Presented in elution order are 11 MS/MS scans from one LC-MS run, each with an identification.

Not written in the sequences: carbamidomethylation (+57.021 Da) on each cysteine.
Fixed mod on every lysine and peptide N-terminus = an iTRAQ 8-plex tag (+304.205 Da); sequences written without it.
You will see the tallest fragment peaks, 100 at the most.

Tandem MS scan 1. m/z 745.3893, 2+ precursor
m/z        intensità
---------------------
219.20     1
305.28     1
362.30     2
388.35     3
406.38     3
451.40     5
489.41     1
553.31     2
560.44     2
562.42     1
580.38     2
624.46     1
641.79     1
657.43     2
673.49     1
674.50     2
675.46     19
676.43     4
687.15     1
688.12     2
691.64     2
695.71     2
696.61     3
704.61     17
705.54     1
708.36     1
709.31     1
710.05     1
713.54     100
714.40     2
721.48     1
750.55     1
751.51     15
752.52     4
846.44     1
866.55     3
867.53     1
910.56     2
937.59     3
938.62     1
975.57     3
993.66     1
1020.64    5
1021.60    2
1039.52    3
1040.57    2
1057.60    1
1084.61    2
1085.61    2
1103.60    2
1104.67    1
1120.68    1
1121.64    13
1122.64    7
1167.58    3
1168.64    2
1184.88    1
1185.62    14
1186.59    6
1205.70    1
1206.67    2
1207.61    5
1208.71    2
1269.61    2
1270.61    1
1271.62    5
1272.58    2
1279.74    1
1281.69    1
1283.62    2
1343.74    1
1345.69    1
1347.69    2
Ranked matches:
* TM(+15.99)ADGNEK | 0.90
Elemental formula: C47[13C]14H104N16[15N]2O22S
Backbone bonds with an ion: 5 of 7
Protein match: 14-3-3 protein eta (Ywhah, P68511)
Protein positions: 70-77
Matched peaks:
- 451.40: y1
- 751.51: y4
- 866.55: y5
- 937.59: y6
- 1084.61: y7
- 406.38: b1
- 1039.52: b7
- 752.52: y4 isotope
- 867.53: y5 isotope
- 938.62: y6 isotope
- 1040.57: b7 isotope
- 1085.61: y7 isotope

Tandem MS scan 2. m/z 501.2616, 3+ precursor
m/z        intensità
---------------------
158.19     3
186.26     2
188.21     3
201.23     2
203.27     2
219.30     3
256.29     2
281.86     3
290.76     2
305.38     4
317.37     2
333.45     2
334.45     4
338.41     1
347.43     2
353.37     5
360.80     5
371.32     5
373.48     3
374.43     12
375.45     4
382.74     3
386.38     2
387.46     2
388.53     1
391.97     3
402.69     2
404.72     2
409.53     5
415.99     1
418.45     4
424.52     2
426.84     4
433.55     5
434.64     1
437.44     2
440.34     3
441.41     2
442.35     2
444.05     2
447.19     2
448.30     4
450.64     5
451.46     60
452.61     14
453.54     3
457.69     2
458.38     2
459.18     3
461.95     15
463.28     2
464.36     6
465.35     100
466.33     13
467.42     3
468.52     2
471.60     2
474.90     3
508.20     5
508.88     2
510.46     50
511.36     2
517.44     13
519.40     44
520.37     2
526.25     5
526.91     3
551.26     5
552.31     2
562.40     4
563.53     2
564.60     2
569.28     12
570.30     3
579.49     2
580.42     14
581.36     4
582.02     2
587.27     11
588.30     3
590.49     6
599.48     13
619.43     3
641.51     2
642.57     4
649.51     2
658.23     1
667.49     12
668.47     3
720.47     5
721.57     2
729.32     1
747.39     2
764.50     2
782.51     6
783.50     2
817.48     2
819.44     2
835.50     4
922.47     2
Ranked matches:
* CPGTDSEK | 0.99
Elemental formula: C48[13C]14H104N16[15N]2O22S
Backbone bonds with an ion: 6 of 7
Protein match: Glycylpeptide N-tetradecanoyltransferase (Nmt2, A0A8I5ZLL5)
Protein positions: 516-523
Matched peaks:
- 451.46: y1
- 580.42: y2
- 667.49: y3
- 782.51: y4
- 391.97: y4^2
- 519.40: y7^2
- 465.35: b1
- 619.43: b3
- 720.47: b4
- 360.80: b4^2
- 835.50: b5
- 649.51: y3-H2O
- 510.46: y7-H2O^2
- 517.44: b7-H2O^2
- 461.95: b6^2 or y6-H2O^2
- 452.61: y1 isotope
- 466.33: b1 isotope
- 581.36: y2 isotope
- 668.47: y3 isotope
- 721.57: b4 isotope
- 783.50: y4 isotope

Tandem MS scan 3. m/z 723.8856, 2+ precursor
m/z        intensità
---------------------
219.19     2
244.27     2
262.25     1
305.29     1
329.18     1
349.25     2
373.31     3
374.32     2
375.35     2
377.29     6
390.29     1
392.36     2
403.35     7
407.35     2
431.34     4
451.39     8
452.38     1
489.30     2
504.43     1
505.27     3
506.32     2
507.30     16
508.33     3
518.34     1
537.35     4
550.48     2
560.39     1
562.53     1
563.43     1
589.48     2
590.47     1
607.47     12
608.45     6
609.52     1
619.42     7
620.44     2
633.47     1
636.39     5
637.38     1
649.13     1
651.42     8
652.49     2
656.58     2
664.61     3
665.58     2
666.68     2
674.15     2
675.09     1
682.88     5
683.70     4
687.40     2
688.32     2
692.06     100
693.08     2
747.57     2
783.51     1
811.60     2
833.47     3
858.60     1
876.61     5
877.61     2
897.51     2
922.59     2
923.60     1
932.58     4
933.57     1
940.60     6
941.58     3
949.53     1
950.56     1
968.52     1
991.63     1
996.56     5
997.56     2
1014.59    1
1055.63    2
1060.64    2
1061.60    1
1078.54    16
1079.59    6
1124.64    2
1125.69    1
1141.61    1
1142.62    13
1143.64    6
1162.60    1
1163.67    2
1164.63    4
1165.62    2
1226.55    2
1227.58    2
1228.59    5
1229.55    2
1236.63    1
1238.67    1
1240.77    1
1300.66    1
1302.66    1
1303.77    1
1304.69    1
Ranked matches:
* SDEM(+15.99)NVK | 0.90
Elemental formula: C46[13C]14H103N15[15N]2O21S
Backbone bonds with an ion: 6 of 6
Matched peaks:
- 451.39: y1
- 550.48: y2
- 664.61: y3
- 811.60: y4
- 940.60: y5
- 392.36: b1
- 507.30: b2
- 636.39: b3
- 996.56: b6
- 452.38: y1 isotope
- 508.33: b2 isotope
- 637.38: b3 isotope
- 941.58: y5 isotope
- 997.56: b6 isotope

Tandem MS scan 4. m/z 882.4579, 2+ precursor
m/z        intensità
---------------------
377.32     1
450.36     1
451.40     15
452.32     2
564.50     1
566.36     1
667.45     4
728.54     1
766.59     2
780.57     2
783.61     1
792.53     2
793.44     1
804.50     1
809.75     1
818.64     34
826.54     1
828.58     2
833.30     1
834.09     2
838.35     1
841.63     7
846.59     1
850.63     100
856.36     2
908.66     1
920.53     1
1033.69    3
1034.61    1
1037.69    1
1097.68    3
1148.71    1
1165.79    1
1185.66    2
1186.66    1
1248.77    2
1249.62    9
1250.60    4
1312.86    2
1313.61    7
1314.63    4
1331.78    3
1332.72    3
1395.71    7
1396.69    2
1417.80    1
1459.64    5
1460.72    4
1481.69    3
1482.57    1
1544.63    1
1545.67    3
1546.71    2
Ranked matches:
* M(+15.99)M(+15.99)QEQITDK | 0.90
Elemental formula: C59[13C]14H126N18[15N]2O25S2
Backbone bonds with an ion: 4 of 8
Matched peaks:
- 451.40: y1
- 566.36: y2
- 667.45: y3
- 452.32: b1
- 1097.68: b6
- 1313.61: b8
- 1314.63: b8 isotope

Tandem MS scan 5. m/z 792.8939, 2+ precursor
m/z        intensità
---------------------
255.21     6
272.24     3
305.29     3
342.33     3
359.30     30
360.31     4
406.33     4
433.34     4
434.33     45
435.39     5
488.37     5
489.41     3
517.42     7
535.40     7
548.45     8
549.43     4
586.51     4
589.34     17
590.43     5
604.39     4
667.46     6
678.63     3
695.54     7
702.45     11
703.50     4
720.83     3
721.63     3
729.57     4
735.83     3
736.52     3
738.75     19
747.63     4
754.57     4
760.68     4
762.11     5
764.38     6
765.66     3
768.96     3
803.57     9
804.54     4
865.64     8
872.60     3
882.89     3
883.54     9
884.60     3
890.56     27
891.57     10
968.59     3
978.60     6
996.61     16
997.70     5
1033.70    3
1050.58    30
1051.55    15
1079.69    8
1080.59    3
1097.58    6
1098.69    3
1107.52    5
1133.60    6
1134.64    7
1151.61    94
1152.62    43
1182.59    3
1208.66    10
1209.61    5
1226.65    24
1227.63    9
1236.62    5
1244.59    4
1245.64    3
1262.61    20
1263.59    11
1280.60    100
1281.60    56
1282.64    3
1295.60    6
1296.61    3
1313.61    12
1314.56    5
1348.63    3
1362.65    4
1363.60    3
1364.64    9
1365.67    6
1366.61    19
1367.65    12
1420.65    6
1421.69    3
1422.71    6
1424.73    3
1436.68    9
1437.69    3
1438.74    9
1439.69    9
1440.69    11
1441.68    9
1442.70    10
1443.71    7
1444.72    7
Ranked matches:
* ETCSTLTESPR | 0.99
Elemental formula: C57[13C]7H109N18[15N]O25S
Backbone bonds with an ion: 9 of 10
Protein match: Enhancer of mRNA-decapping protein 4 (Edc4, Q3ZAV8)
Protein positions: 842-852
Matched peaks:
- 272.24: y2
- 359.30: y3
- 488.37: y4
- 589.34: y5
- 702.45: y6
- 803.57: y7
- 890.56: y8
- 1050.58: y9
- 1151.61: y10
- 434.33: b1
- 535.40: b2
- 695.54: b3
- 883.54: b5
- 996.61: b6
- 1097.58: b7
- 1226.65: b8
- 1313.61: b9
- 255.21: y2-NH3
- 342.33: y3-NH3
- 872.60: y8-H2O
- 1133.60: y10-H2O
- 1134.64: y10-NH3
- 517.42: b2-H2O
- 764.38: b4-H2O
- 978.60: b6-H2O
- 1079.69: b7-H2O
- 1208.66: b8-H2O
- 1295.60: b9-H2O
- 406.33: a1
- 667.46: a3
- 968.59: a6
- 360.31: y3 isotope
- 435.39: b1 isotope
- 590.43: y5 isotope
- 703.50: y6 isotope
- 804.54: y7 isotope
- 884.60: b5 isotope
- 891.57: y8 isotope
- 997.70: b6 isotope
- 1051.55: y9 isotope
- 1080.59: b7-H2O isotope
- 1098.69: b7 isotope
- 1152.62: y10 isotope
- 1209.61: b8-H2O isotope
- 1227.63: b8 isotope
- 1296.61: b9-H2O isotope
- 1314.56: b9 isotope

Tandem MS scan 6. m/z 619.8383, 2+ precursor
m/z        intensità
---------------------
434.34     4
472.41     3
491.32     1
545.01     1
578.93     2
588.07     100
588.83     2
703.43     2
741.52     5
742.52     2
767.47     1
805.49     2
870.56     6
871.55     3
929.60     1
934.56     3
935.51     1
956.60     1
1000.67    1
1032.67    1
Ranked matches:
* EGM(+15.99)ELLAR | 0.90
Elemental formula: C45[13C]7H91N14[15N]O17S
Backbone bonds with an ion: 3 of 7
Matched peaks:
- 472.41: y4
- 805.49: y7
- 434.34: b1
- 491.32: b2
- 767.47: b4

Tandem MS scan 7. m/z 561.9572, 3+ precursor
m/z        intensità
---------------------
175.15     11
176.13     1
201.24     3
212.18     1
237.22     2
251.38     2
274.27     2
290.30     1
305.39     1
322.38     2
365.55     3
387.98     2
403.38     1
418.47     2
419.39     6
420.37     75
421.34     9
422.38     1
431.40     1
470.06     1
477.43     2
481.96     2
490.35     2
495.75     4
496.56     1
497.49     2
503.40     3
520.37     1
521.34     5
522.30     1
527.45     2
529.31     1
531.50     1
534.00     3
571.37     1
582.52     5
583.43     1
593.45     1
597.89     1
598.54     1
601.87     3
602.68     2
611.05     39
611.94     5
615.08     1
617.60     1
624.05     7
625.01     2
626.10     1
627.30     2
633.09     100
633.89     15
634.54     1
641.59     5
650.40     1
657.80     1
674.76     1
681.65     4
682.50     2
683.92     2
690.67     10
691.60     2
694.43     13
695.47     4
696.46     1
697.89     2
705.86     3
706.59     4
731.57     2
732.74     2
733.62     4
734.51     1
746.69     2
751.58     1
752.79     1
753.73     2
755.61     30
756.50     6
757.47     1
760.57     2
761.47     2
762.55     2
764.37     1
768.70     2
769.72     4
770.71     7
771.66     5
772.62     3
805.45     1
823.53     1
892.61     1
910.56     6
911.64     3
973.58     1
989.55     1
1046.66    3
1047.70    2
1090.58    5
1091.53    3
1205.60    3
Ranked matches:
* DTPRSEFGSLDR | 0.99
Elemental formula: C64[13C]7H114N21[15N]O25
Backbone bonds with an ion: 8 of 11
Protein match: MIA SH3 domain ER export factor 3 (Mia3, A0ABK0LMS4)
Protein positions: 1764-1775
Matched peaks:
- 175.15: y1
- 274.27: y5^2
- 694.43: y6
- 910.56: y8
- 534.00: y9^2
- 582.52: y10^2
- 633.09: y11^2
- 420.37: b1
- 521.34: b2
- 495.75: b6^2
- 641.59: b9^2
- 755.61: b11^2
- 503.40: b2-H2O
- 421.34: b1 isotope
- 522.30: b2 isotope
- 695.47: y6 isotope
- 911.64: y8 isotope

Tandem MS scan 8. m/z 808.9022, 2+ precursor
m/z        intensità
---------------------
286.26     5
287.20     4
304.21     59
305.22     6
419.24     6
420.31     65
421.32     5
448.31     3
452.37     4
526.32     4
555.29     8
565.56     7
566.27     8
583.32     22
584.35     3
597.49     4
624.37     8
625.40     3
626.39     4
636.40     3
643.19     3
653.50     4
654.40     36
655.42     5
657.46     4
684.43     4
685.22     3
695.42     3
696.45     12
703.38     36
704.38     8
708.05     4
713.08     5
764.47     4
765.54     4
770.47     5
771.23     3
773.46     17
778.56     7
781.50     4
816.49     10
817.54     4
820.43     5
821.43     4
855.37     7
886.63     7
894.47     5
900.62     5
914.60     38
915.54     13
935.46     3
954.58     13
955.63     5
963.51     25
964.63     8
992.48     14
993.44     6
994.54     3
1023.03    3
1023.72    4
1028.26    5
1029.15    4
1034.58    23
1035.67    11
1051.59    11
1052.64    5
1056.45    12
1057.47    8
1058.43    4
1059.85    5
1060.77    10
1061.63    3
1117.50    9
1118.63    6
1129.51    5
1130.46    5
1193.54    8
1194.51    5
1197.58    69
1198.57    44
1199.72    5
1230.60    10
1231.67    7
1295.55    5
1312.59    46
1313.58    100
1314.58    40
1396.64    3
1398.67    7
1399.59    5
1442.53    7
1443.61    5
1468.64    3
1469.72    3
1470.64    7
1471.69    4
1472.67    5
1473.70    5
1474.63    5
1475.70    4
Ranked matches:
* DYAFIHFDER | 0.99
Elemental formula: C68[13C]7H105N18[15N]O21
Backbone bonds with an ion: 8 of 9
Matched peaks:
- 304.21: y2
- 419.24: y3
- 566.27: y4
- 703.38: y5
- 816.49: y6
- 963.51: y7
- 1034.58: y8
- 1197.58: y9
- 420.31: b1
- 583.32: b2
- 654.40: b3
- 914.60: b5
- 1051.59: b6
- 1313.58: b8
- 286.26: y2-H2O
- 636.40: b3-H2O
- 555.29: a2
- 626.39: a3
- 773.46: a4
- 421.32: b1 isotope
- 584.35: b2 isotope
- 655.42: b3 isotope
- 704.38: y5 isotope
- 817.54: y6 isotope
- 915.54: b5 isotope
- 964.63: y7 isotope
- 1035.67: y8 isotope
- 1052.64: b6 isotope
- 1314.58: b8 isotope

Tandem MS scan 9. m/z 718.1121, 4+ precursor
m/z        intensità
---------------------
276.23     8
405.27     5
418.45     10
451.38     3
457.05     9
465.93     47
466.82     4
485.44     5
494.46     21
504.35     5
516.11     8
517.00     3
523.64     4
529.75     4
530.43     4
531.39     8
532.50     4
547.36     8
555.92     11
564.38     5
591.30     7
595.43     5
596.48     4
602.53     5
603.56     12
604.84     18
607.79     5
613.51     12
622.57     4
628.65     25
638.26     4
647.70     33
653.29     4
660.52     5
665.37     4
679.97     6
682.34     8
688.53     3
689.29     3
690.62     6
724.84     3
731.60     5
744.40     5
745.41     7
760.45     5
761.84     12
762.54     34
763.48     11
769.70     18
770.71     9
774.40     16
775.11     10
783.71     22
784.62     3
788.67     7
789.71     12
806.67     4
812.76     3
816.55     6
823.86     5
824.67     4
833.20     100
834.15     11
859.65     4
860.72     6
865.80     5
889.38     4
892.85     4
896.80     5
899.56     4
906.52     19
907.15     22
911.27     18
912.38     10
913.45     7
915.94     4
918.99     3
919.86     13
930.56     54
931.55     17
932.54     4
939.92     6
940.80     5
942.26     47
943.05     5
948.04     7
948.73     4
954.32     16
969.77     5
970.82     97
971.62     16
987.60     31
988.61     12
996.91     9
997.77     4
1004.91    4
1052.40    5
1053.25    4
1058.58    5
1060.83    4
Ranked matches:
* QYLVFHDGDSVVFAGPAGNSVETR | 0.99
Elemental formula: C121[13C]7H193N34[15N]O40
Backbone bonds with an ion: 9 of 23
Protein match: Acylamino-acid-releasing enzyme (Apeh, P13676)
Protein positions: 66-89
Matched peaks:
- 276.23: y2
- 504.35: y4
- 591.30: y5
- 762.54: y7
- 930.56: y9
- 465.93: y9^2
- 987.60: y10
- 494.46: y10^2
- 1058.58: y11
- 603.56: y12^2
- 783.71: b11^2
- 833.20: b12^2
- 906.52: b13^2
- 942.26: b14^2
- 970.82: b15^2
- 763.48: y7 isotope
- 931.55: y9 isotope
- 988.61: y10 isotope

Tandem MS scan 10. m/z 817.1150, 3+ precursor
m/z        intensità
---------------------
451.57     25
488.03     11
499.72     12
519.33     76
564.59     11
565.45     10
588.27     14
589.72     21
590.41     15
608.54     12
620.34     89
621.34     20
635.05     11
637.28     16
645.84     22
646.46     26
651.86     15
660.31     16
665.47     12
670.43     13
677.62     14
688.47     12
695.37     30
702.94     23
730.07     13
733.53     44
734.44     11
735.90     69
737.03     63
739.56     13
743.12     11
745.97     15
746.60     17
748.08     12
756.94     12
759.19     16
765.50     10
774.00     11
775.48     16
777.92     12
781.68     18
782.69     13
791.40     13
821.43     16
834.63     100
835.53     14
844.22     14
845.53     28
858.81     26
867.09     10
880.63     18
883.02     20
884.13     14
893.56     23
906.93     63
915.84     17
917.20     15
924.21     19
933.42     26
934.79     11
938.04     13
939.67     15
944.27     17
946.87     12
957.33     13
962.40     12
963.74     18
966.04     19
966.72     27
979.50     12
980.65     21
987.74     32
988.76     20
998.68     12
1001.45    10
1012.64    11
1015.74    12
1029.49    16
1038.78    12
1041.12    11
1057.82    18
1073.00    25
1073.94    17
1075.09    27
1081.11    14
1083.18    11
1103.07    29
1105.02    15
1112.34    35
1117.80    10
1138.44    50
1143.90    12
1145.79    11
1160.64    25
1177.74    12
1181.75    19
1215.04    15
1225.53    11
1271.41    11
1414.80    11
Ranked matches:
* VTDITVEPIVNDIFLWDR | 0.90
Elemental formula: C106[13C]7H177N26[15N]O33
Backbone bonds with an ion: 7 of 17
Protein match: von Willebrand factor D and EGF domains (Vwde, D4AEB5)
Protein positions: 393-410
Matched peaks:
- 645.84: y10^2
- 759.19: y12^2
- 620.34: b3
- 733.53: b4
- 834.63: b5
- 933.42: b6
- 987.74: b15^2
- 1138.44: b17^2
- 621.34: b3 isotope
- 734.44: b4 isotope
- 835.53: b5 isotope

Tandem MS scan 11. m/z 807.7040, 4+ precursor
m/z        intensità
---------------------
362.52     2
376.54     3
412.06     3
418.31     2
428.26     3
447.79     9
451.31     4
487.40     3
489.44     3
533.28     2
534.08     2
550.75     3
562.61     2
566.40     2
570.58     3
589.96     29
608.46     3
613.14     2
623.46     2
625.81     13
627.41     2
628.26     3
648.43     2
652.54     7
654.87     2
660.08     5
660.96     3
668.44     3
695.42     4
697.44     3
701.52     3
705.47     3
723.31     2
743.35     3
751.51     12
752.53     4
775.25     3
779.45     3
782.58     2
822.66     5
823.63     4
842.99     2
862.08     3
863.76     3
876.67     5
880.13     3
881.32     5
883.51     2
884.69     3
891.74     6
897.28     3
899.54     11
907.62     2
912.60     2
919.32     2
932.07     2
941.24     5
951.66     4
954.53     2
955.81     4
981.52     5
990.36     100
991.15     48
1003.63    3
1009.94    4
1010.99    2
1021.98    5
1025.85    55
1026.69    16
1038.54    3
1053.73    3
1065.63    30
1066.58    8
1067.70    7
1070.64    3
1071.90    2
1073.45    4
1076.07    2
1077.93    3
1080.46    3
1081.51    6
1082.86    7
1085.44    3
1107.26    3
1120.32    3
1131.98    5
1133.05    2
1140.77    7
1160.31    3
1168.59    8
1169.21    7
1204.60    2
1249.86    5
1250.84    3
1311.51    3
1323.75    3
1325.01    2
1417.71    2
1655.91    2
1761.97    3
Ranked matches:
* LAYVAAGDLAPINAFIGGLAAQEVM(+15.99)K | 0.99
Elemental formula: C133[13C]14H239N35[15N]2O41S
Backbone bonds with an ion: 12 of 25
Protein match: Ubiquitin-like modifier-activating enzyme 1 (Uba1, Q5U300)
Protein positions: 386-411
Matched peaks:
- 451.31: y1
- 697.44: y3
- 954.53: y5
- 1323.75: y10
- 990.36: y16^2
- 418.31: b1
- 489.44: b2
- 652.54: b3
- 751.51: b4
- 822.66: b5
- 1065.63: b8
- 589.96: b9^2
- 625.81: b10^2
- 1025.85: y17^2 or y6
- 752.53: b4 isotope
- 1066.58: b8 isotope

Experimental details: Taxon: Rattus rattus. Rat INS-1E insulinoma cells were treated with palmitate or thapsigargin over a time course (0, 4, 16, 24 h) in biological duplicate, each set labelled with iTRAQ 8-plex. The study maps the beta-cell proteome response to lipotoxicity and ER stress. Sample details: material: INS-1E insulinoma cells; strain: INS-1E. The digest was prepared with trypsin. The peptide ions were fragmented by CID; the mass spectrometer was LTQ Orbitrap Velos. Low-resolution MS/MS; allow 0.5 m/z on fragment masses.